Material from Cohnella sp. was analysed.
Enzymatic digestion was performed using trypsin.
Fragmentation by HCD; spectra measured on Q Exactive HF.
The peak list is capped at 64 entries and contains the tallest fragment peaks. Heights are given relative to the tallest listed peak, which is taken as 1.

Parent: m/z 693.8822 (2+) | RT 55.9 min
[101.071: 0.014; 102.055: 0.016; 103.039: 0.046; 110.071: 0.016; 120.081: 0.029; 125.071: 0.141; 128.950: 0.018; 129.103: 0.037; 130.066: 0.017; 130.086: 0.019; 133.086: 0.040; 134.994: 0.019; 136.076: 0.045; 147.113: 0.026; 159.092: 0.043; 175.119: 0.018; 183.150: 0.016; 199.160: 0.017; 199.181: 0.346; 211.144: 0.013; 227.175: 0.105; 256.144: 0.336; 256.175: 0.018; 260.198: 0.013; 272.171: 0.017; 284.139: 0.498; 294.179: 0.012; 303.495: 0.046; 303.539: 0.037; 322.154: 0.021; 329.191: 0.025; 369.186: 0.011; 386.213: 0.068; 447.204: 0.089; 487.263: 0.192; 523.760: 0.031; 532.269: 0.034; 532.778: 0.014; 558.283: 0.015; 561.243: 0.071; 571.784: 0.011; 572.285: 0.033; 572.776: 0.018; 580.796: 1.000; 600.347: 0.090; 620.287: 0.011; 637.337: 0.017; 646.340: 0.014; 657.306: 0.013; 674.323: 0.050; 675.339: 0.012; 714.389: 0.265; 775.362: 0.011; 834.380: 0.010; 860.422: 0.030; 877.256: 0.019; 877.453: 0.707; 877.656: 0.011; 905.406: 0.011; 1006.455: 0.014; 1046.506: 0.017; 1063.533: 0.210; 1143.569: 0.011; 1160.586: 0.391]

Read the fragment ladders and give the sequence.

The precursor has m/z 693.8822 and charge 2+, which gives a neutral mass of 1385.750 Da.

y series, reading in from the C-terminus, initial value water plus a proton (19.018):
y1 175.119: +156.101 = R
y2 272.171: +97.052 = P
y3 329.191: +57.020 = G
y4 386.213: +57.022 = G
y5 487.263: +101.050 = T
y6 600.347: +113.084 = L/I
y7 714.389: +114.042 = N
y8 877.453: +163.064 = Y
y9 1063.533: +186.080 = W
y10 1160.586: +97.053 = P
Last y ion to MH+: 226.17 = a mass that would fit L/I + L/I

These steps get as far as (226.17 Da)PWYNLTGGPR, leaving the gaps open. L is written for L/I.

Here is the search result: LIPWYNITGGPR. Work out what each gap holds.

LI weighs 226.168, for the gap of 226.17.
Whole peptide: calculated 1385.746 Da, measured 1385.750.

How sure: 99%
Peak annotations: 136.076 = immonium Y, 159.092 = immonium W, 175.119 = y1, 183.150 = internal IP-CO, 199.181 = a2, 211.144 = internal IP, 227.175 = b2, 256.144 = internal PW-CO, 272.171 = y2, 284.139 = internal PW, 329.191 = y3, 369.186 = y4-NH3, 386.213 = y4, 447.204 = internal PWY, 487.263 = y5, 523.760 = y9-NH3²⁺, 532.269 = y9²⁺, 561.243 = internal PWYN, 571.784 = y10-H2O²⁺, 572.285 = y10-NH3²⁺, 580.796 = y10²⁺, 600.347 = y6, 637.337 = y11²⁺, 714.389 = y7, 860.422 = y8-NH3, 877.453 = y8, 1046.506 = y9-NH3, 1063.533 = y9, 1160.586 = y10